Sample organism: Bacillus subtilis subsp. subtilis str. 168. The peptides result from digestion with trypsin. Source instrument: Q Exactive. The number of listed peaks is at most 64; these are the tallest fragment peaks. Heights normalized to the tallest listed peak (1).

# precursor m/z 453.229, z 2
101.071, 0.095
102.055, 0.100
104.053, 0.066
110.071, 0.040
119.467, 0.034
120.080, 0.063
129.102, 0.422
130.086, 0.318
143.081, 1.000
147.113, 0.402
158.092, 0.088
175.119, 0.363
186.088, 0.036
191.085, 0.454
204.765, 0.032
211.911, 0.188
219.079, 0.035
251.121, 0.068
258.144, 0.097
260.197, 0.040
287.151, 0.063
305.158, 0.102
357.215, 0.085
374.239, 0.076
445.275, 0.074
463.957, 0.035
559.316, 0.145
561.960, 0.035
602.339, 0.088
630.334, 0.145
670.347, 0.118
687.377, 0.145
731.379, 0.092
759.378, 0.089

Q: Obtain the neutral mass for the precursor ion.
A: 904.443 Da; that is (m/z − 1.00728) times 2.

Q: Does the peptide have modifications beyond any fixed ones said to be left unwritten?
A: No modifications to list.

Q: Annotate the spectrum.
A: a2 at 191.085; y1-H2O at 129.102; y1 at 147.113; y1-NH3 at 130.086; y6 at 687.377; y5 at 559.316; y6-NH3 at 670.347; immonium Q at 101.071; y3-NH3 at 357.215; y3 at 374.239; y4 at 445.275; immonium M at 104.053; y2 at 260.197; b2 at 219.079

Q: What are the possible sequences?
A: {"SMQNANIK": 0.99}

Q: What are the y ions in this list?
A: y1, y2, y3, y4, y5 and y6.